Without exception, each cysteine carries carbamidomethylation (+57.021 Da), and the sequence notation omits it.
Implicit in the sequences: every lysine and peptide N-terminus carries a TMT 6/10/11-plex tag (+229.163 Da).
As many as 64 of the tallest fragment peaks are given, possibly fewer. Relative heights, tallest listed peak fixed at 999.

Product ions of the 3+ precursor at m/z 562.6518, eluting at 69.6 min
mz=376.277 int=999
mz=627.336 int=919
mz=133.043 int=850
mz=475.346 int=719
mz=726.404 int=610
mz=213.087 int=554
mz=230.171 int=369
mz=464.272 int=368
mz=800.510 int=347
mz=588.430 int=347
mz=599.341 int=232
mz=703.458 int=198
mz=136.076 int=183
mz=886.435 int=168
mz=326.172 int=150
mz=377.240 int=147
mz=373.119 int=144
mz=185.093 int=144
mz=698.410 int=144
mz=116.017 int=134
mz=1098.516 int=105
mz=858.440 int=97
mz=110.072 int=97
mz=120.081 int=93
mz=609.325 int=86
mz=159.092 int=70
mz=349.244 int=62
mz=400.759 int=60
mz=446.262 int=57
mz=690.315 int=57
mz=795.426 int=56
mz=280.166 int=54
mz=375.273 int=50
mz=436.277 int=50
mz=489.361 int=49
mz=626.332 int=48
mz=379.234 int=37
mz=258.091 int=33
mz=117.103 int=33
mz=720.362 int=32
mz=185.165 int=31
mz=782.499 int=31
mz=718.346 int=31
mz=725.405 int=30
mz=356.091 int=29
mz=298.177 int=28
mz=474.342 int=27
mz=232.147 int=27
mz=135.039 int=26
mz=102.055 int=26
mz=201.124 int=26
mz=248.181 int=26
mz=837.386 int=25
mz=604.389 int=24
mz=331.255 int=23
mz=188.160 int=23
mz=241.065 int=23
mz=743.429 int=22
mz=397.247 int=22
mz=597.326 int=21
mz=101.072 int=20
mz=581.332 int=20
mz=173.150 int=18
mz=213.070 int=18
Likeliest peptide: FSYVCPDLVK
Certainty: 99%
PTMs: only the fixed ones | Cleavages seen: 9 of 9 | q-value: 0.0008 | Precursor neutral mass: 1684.934 Da
Identified fragments:
120.081 Imm-F
133.043 Imm-C(cam)
136.076 Imm-Y
185.093 int. PD-CO
213.087 int. PD
230.171 intact tag
258.091 int. CP
326.172 int. PDL
349.244 a1
373.119 int. CPD
376.277 y1
377.240 b1
400.759 y5^2
436.277 a2
446.262 b2-H2O
464.272 b2
475.346 y2
588.430 y3
599.341 a3
609.325 b3-H2O
627.336 b3
698.410 a4
703.458 y4
726.404 b4
782.499 y5-H2O
800.510 y5
858.440 a5
886.435 b5
1098.516 b7

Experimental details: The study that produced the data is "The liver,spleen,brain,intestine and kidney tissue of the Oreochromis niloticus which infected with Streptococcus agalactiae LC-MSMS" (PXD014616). The specimen is from Oreochromis niloticus niloticus. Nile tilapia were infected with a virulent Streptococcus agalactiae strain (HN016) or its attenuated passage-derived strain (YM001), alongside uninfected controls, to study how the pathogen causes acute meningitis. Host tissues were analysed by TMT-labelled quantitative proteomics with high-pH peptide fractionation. Sample conditions: fraction: 5. Proteins were digested with trypsin. Fragment spectra were generated by HCD and measured on Q Exactive.